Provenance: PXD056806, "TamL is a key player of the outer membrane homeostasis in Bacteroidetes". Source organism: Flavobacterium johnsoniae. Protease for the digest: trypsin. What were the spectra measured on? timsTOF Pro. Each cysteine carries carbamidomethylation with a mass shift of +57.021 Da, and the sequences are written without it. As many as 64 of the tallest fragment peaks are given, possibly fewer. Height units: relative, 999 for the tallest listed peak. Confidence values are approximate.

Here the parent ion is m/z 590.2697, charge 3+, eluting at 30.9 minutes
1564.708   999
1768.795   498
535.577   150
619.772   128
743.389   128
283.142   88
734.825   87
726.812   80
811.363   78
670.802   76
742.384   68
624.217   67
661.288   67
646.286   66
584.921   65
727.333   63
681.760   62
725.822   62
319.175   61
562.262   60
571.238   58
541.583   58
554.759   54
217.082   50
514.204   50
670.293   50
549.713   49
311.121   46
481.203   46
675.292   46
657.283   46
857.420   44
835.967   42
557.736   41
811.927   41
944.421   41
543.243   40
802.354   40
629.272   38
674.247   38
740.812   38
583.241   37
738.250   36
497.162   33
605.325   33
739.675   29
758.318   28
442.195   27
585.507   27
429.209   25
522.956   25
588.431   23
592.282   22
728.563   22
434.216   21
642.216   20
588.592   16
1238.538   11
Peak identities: 742.384 = y5, 857.420 = y6 +D, 429.209 = y6 2+, 562.262 = y8 2+ +EH, 1238.538 = y9 +D, 619.772 = y9 2+, 670.293 = y10 2+ +T, 1564.708 = y12 +PQ, 811.363 = y13 2+ +G, 646.286 = b6, 514.204 = b9 2+ +EHD, 661.288 = y10-H2O 2+, 725.822 = y11-NH3 2+, 802.354 = y13-H2O 2+, 1768.795 = precursor, 217.082 = int. TD, 497.162 = int. DEHD
First choice: FGPQTDEHDYEFKR
Est. probability: 99%
Molecular formula: C79H109N21O26; Bonds covered: 7 of 13; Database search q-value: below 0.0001; Stretches of unproven order: P3-Q4, E7-H8, Y10-R14